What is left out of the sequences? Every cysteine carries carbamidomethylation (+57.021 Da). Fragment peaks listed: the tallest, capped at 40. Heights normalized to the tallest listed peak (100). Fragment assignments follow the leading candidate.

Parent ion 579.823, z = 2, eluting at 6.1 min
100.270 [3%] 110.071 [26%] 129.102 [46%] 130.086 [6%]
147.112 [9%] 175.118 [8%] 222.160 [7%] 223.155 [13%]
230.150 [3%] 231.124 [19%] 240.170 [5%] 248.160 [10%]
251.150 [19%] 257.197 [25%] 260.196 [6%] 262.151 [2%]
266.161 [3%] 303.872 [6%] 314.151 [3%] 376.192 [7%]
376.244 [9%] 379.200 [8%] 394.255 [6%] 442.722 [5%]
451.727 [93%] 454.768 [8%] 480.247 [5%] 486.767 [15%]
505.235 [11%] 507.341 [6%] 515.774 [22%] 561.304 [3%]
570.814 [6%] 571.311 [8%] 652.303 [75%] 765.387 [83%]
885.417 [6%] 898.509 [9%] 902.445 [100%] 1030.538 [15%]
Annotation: 110.071 imm(H), 175.118 y1, 223.155 int(HL-CO), 240.170 b2-NH3, 251.150 int(HL), 257.197 b2, 262.151 y2, 266.161 int(KH), 376.192 y3, 376.244 b3-H2O, 394.255 b3, 442.722 y7-H2O^2+, 451.727 y7^2+, 505.235 y4, 507.341 b4, 515.774 y8^2+, 570.814 prec-H2O^2+, 571.311 prec-NH3^2+, 652.303 y5, 765.387 y6, 885.417 y7-NH3, 902.445 y7, 1030.538 y8
Candidate: KKHLFENSR, confident, 99%
Chemical formula: C51H83N17O14 | Protein match: Outer mitochondrial transmembrane helix translocase (ATAD1, Q8NBU5) | Neutral mass: 1157.631 Da | Residues whose order the peaks leave open: none

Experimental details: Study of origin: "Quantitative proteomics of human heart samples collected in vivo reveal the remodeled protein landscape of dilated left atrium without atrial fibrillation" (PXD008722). Material from Homo sapiens was analysed. Conditions of this sample: material: right atrium biopsy; clinical group: mitral valve regurgitation; fraction: 11. Digestion enzyme: trypsin. Mass spectrometer Q Exactive, fragmentation HCD.